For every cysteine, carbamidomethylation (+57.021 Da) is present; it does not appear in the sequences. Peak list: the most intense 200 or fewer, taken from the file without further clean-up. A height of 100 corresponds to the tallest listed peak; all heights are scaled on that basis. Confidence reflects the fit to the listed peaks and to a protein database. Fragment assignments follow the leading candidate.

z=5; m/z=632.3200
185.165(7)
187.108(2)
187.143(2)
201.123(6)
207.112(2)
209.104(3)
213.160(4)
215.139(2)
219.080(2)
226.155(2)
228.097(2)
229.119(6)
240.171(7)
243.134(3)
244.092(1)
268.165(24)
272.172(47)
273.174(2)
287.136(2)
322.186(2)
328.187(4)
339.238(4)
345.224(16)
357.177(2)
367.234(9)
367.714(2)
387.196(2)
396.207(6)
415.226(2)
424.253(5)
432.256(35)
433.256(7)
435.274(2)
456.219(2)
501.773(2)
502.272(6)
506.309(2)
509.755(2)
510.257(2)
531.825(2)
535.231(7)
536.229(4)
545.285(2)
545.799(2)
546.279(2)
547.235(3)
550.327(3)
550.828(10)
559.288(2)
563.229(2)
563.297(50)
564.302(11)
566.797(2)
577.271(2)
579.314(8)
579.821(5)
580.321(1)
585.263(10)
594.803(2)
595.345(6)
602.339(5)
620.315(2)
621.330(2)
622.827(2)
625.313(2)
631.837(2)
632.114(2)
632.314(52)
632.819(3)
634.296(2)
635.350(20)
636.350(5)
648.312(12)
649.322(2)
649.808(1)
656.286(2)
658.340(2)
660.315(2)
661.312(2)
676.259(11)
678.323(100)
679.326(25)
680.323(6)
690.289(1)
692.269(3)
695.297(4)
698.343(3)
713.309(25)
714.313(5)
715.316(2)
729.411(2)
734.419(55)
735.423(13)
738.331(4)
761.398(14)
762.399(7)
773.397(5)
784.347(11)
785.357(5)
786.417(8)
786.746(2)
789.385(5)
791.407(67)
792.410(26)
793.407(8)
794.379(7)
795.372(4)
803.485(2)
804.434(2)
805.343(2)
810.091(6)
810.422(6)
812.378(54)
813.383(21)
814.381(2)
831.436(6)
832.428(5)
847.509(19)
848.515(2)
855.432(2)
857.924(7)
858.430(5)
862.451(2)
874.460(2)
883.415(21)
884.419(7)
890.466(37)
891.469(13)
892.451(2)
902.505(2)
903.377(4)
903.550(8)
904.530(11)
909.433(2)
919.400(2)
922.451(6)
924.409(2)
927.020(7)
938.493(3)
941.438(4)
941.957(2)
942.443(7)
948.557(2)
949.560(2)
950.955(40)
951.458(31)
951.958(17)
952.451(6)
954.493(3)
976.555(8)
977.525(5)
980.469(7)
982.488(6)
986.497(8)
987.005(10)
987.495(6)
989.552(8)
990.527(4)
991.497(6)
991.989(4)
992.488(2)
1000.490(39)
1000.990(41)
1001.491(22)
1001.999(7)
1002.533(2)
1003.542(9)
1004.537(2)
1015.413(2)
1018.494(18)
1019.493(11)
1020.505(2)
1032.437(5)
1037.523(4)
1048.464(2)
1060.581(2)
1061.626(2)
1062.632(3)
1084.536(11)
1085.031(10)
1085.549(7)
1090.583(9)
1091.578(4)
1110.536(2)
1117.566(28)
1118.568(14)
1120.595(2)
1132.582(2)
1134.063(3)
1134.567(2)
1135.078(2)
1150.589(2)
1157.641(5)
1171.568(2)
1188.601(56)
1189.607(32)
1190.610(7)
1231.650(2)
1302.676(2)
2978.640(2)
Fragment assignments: 345.224 y3 | 432.256 y4 | 563.297 y5 | 678.323 y6 | 791.407 y7 | 396.207 y7++ | 989.552 y9 | 1060.581 y10 | 1157.641 y11 | 579.314 y11++ | 535.231 b4 | 648.312 b5 | 761.398 b6 | 1018.494 b8 | 509.755 b8++ | 1117.566 b9 | 559.288 b9++ | 1188.601 b10 | 594.803 b10++ | 857.924 b15++ | 922.451 b16++ | 950.955 b17++ | 1000.490 b18++ | 1084.536 b20++ | 1134.063 b21++ | 415.226 y4-NH3 | 545.285 y5-H2O | 660.315 y6-H2O | 773.397 y7-H2O | 1302.676 y25-H2O++ | 1171.568 b10-NH3 | 941.957 b17-H2O++ | 942.443 b17-NH3++ | 207.112 a2 | 620.315 a5 | 185.165 internal VI-CO | 201.123 internal ID-CO | 213.160 internal VI | 215.139 internal LE-CO | 219.080 internal MS | 226.155 internal PK | 229.119 internal ID | 243.134 internal LE | 268.165 internal VAP | 328.187 internal VID | 357.177 internal EQV | 367.234 internal VPAV | 595.345 internal PAVVID | 656.286 internal PKGDEE | 433.256 y4 iso1 | 510.257 b8++ iso1 | 564.302 y5 iso1 | 579.821 y11++ iso1 | 580.321 y11++ iso2 | 661.312 y6-H2O iso1 | 679.326 y6 iso1 | 762.399 b6 iso1 | 792.410 y7 iso1 | 793.407 y7 iso2 | 858.430 b15++ iso1 | 951.458 b17++ iso1 | 951.958 b17++ iso2 | 952.451 b17++ iso3 | 1000.990 b18++ iso1 | 1001.491 b18++ iso2 | 1001.999 b18++ iso3 | 1019.493 b8 iso1 | 1020.505 b8 iso2 | 1085.031 b20++ iso1 | 1118.568 b9 iso1 | 1134.567 b21++ iso1 | 1135.078 b21++ iso2 | 1189.607 b10 iso1 | 1190.610 b10 iso2
Rank 1: AYYHLLEQVAPKGDEEGVPAVVIDMSGLR isolated at M+1 [highly likely, 90%]
Modifications: none
Calculated mass: 3155.5961 Da
Intensity explained: 54%
Protein match: Plastin-2 (LCP1, P13796)
Protein positions: 298-326
Protein's organism: Homo sapiens
Residues the ladder does not order: A1-H4, E7-Q8, P11-E15, G27-R29

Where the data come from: The sample analysed here came from Homo sapiens. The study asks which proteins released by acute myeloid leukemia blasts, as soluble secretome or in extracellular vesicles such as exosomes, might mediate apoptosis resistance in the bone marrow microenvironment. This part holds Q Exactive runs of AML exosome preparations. Conditions of this sample: material: exosomes (extracellular vesicles) from AML blasts; clinical group: acute myeloid leukemia; method: LC-MS/MS, Q Exactive. Cleavage enzyme: trypsin. MS/MS fragmentation: HCD.